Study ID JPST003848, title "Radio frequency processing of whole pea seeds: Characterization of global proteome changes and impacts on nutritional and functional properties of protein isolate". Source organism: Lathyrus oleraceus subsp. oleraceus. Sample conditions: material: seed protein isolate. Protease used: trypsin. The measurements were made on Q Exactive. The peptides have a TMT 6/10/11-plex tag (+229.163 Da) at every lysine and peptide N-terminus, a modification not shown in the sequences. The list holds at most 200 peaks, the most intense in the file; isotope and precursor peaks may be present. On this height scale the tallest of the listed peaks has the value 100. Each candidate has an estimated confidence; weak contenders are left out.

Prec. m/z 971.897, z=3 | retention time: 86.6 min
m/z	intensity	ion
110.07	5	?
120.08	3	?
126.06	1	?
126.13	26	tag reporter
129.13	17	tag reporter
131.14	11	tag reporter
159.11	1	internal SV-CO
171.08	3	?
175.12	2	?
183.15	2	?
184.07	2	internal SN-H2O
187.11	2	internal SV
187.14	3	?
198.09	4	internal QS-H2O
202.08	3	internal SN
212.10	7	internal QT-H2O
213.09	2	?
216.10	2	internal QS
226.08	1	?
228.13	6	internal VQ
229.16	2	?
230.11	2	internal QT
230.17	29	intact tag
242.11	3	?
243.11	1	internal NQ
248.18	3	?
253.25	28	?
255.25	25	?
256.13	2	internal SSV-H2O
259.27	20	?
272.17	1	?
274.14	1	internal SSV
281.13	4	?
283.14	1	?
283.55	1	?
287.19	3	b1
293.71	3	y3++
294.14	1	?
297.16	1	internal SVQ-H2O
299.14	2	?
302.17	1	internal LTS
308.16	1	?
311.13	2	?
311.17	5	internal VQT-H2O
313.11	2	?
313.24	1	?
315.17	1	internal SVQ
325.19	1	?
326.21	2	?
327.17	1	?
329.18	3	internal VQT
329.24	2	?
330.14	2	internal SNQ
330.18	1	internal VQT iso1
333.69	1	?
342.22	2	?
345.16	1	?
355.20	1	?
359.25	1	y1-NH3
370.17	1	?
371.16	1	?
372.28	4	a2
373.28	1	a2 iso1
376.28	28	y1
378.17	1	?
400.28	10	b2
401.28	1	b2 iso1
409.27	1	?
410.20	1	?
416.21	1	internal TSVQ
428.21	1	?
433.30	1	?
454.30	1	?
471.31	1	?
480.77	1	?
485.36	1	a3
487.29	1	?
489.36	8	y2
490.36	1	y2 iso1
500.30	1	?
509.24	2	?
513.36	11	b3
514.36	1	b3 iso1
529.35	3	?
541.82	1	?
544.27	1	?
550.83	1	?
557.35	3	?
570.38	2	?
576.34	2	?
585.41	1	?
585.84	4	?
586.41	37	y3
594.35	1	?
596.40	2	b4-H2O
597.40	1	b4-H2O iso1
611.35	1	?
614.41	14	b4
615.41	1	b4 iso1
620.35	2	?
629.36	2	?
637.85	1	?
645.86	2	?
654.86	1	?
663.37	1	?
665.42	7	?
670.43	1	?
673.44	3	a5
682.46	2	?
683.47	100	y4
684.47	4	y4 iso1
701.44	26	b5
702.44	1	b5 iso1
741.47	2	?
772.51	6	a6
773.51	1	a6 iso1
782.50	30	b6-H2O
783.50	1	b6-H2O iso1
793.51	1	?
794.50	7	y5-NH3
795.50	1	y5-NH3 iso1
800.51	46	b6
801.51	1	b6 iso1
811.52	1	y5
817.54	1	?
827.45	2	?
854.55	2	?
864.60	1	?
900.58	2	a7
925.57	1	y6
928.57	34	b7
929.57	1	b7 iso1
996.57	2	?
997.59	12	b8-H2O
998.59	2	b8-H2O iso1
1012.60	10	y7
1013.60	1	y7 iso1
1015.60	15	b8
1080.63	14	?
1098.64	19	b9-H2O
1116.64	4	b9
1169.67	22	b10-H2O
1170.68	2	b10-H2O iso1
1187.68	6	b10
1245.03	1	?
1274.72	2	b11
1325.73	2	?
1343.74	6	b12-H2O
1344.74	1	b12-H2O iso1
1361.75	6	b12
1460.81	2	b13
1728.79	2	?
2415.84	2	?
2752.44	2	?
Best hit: GILTSVQSTASSVVQTISNQPPLK
Confidence: firm
Modifications: only the fixed ones
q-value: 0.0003
Protein match: Plastid lipid-associated protein/fibrillin conserved domain-containing protein (KIW84_014837, A0A9D5BNP7)
Species: Pisum sativum
Order not shown by the fragments: V14-I17